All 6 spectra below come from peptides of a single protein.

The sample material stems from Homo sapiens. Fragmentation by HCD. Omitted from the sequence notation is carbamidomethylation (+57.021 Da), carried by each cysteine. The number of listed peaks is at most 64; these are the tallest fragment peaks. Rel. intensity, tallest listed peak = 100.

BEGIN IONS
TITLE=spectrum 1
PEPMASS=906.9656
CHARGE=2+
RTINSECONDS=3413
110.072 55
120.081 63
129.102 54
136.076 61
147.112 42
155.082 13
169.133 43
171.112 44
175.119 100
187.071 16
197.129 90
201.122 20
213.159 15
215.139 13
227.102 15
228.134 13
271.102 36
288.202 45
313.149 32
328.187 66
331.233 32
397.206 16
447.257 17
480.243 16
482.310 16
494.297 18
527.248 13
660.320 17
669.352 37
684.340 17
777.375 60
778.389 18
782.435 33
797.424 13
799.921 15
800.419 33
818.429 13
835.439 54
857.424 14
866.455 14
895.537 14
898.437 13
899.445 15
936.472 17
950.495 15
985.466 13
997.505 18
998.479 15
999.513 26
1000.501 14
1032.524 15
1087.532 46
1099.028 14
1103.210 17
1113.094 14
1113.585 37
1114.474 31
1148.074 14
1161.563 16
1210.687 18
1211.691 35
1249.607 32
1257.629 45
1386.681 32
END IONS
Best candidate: VDLVEGLHDGHFYALK
How sure: confident
Annotation:
147.112 → y1
331.233 → y3
494.297 → y4
835.439 → y7
1087.532 → y9
1257.629 → y11
1386.681 → y12
799.921 → y14^2+
857.424 → y15^2+
328.187 → b3
660.320 → b12^2+
777.375 → b14^2+
129.102 → y1-H2O
818.429 → y7-NH3
898.437 → prec-NH3^2+
110.072 → Imm-H
120.081 → Imm-F
136.076 → Imm-Y

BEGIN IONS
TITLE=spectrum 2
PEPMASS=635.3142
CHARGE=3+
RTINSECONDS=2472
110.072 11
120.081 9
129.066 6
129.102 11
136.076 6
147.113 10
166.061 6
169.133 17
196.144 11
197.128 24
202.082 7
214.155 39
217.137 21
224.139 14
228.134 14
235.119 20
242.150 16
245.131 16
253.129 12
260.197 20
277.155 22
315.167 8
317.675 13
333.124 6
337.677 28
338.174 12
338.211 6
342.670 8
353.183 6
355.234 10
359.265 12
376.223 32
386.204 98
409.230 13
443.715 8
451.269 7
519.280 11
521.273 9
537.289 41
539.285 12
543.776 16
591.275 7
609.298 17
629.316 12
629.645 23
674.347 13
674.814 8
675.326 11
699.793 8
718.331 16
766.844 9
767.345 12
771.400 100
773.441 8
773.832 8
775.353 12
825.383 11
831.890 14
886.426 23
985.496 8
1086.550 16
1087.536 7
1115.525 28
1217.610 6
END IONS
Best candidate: QLLNSMMTVDPHQRPH
How sure: confident
Annotation:
253.129 → y2
409.230 → y3
537.289 → y4
674.347 → y5
337.677 → y5^2+
771.400 → y6
386.204 → y6^2+
886.426 → y7
443.715 → y7^2+
985.496 → y8
1086.550 → y9
543.776 → y9^2+
609.298 → y10^2+
674.814 → y11^2+
718.331 → y12^2+
775.353 → y13^2+
831.890 → y14^2+
242.150 → b2
355.234 → b3
235.119 → y2-H2O
519.280 → y4-H2O
766.844 → y13-NH3^2+
224.139 → b2-H2O
338.211 → b3-NH3
451.269 → b4-H2O
539.285 → b5-NH3
1115.525 → b10-H2O
675.326 → b12-H2O^2+
214.155 → a2
629.316 → prec-H2O^3+
202.082 → internal NS
228.134 → internal LN
315.167 → internal LNS
333.124 → internal NSM
110.072 → Imm-H
629.645 → prec-H2O^3+ isotope
767.345 → y13-NH3^2+ isotope

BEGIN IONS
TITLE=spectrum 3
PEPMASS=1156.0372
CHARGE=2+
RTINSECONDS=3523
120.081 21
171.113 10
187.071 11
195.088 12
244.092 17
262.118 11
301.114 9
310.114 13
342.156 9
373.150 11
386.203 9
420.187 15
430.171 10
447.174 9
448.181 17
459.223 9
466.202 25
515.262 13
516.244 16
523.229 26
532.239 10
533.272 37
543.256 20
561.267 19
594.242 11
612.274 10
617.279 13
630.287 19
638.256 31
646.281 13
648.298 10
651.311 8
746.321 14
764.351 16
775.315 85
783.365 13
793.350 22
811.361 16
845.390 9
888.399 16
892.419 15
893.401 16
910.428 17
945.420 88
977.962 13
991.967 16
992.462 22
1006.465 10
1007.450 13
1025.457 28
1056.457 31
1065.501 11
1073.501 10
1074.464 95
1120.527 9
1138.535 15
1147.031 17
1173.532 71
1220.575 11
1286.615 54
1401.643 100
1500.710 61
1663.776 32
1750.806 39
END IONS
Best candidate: LGEGGFSYVDLVEGLHDGHFY
How sure: confident
Annotation:
523.229 → y4
638.256 → y5
775.315 → y6
888.399 → y7
945.420 → y8
1074.464 → y9
1173.532 → y10
1286.615 → y11
1401.643 → y12
1500.710 → y13
1663.776 → y14
1750.806 → y15
1006.465 → y18^2+
171.113 → b2
561.267 → b6
648.298 → b7
811.361 → b8
910.428 → b9
1025.457 → b10
1138.535 → b11
991.967 → b19^2+
1065.501 → b20^2+
1056.457 → y9-H2O
543.256 → b6-H2O
630.287 → b7-H2O
793.350 → b8-H2O
892.419 → b9-H2O
1007.450 → b10-H2O
1120.527 → b11-H2O
533.272 → a6
783.365 → a8
1147.031 → prec-H2O^2+
187.071 → internal GE
195.088 → internal GH
244.092 → internal GEG
262.118 → internal GGF
301.114 → internal GEGG
310.114 → internal HDG
342.156 → internal GHF
447.174 → internal HDGH
120.081 → Imm-F
992.462 → b19^2+ isotope

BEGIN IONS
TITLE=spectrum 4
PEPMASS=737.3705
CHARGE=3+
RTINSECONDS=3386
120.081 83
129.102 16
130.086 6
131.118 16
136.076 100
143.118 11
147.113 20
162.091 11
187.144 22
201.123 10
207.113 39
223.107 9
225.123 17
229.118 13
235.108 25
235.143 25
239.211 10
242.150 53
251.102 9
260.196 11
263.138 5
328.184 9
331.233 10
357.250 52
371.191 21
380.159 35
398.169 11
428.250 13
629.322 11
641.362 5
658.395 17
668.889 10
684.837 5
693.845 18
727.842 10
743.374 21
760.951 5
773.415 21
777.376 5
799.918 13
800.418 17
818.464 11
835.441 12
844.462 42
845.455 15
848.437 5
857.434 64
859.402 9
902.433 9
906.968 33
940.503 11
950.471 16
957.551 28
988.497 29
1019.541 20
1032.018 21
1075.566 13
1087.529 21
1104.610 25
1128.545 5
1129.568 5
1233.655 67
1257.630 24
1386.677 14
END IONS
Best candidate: FSYVDLVEGLHDGHFYALK
How sure: confident
Annotation:
147.113 → y1
260.196 → y2
331.233 → y3
641.362 → y5
835.441 → y7
950.471 → y8
1087.529 → y9
1257.630 → y11
629.322 → y11^2+
1386.677 → y12
693.845 → y12^2+
743.374 → y13^2+
799.918 → y14^2+
857.434 → y15^2+
906.968 → y16^2+
988.497 → y17^2+
1032.018 → y18^2+
235.108 → b2
398.169 → b3
129.102 → y1-H2O
130.086 → y1-NH3
684.837 → y12-H2O^2+
848.437 → y15-H2O^2+
380.159 → b3-H2O
207.113 → a2
201.123 → internal DL-CO
223.107 → internal SY-CO
229.118 → internal DL
235.143 → internal YV-CO
251.102 → internal SY
263.138 → internal YV
328.184 → internal VDL
120.081 → Imm-F
136.076 → Imm-Y
800.418 → y14^2+ isotope

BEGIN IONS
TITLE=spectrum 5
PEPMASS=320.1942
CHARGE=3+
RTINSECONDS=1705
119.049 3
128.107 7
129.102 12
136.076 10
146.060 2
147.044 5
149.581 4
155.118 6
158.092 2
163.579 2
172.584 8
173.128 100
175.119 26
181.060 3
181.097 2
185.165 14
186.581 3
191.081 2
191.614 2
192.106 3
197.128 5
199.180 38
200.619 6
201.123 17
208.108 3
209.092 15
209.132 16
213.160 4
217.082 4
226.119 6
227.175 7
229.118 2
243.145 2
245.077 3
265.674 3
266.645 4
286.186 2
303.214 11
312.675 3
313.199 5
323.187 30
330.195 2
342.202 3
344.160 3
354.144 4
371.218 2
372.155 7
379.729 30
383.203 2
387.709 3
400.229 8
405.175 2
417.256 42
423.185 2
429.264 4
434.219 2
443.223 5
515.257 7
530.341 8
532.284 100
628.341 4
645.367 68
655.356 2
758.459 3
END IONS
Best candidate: TVIIDNKR
How sure: confident
Annotation:
175.119 → y1
303.214 → y2
417.256 → y3
209.132 → y3^2+
532.284 → y4
266.645 → y4^2+
645.367 → y5
323.187 → y5^2+
758.459 → y6
379.729 → y6^2+
429.264 → y7^2+
201.123 → b2
158.092 → y1-NH3
286.186 → y2-NH3
400.229 → y3-NH3
200.619 → y3-NH3^2+
515.257 → y4-NH3
628.341 → y5-NH3
371.218 → y6-NH3^2+
173.128 → a2
185.165 → internal VI-CO
199.180 → internal II-CO
213.160 → internal VI
227.175 → internal II
229.118 → internal ID
243.145 → internal NK
342.202 → internal IID

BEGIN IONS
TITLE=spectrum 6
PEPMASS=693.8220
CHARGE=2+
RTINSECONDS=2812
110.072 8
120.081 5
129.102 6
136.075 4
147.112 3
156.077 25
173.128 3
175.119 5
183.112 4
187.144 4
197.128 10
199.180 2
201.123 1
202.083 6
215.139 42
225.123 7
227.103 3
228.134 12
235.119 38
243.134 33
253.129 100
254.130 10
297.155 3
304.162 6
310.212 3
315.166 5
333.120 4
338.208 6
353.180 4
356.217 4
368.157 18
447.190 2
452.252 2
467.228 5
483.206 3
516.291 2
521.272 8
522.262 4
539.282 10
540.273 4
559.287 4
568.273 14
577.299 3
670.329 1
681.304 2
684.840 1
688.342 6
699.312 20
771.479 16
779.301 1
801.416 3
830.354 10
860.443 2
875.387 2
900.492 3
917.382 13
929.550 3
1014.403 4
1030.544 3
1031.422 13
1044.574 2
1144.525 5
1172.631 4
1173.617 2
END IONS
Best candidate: Q[Deamidated]LLNSMMTVDPH
How sure: confident
Annotation:
156.077 → y1
253.129 → y2
368.157 → y3
467.228 → y4
568.273 → y5
699.312 → y6
830.354 → y7
917.382 → y8
1031.422 → y9
1144.525 → y10
243.134 → b2
356.217 → b3
235.119 → y2-H2O
681.304 → y6-H2O
1014.403 → y9-NH3
225.123 → b2-H2O
338.208 → b3-H2O
452.252 → b4-H2O
539.282 → b5-H2O
670.329 → b6-H2O
215.139 → a2
173.128 → internal TV-CO
183.112 → internal TV-H2O
201.123 → internal TV
202.083 → internal NS
228.134 → internal LN
297.155 → internal LNS-H2O
315.166 → internal LNS
447.190 → internal MTVD
110.072 → Imm-H

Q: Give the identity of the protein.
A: Serine/threonine-protein kinase 16 (STK16, O75716).

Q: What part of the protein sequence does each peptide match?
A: TVIIDNKR (12-19), LGEGGFSYVDLVEGLHDGHFY (26-46), FSYVDLVEGLHDGHFYALK (31-49), VDLVEGLHDGHFYALK (34-49), QLLNSMMTVDPH (267-278), QLLNSMMTVDPHQRPH (267-282).

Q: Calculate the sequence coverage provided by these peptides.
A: That is 48 of 305 residues, so 16%.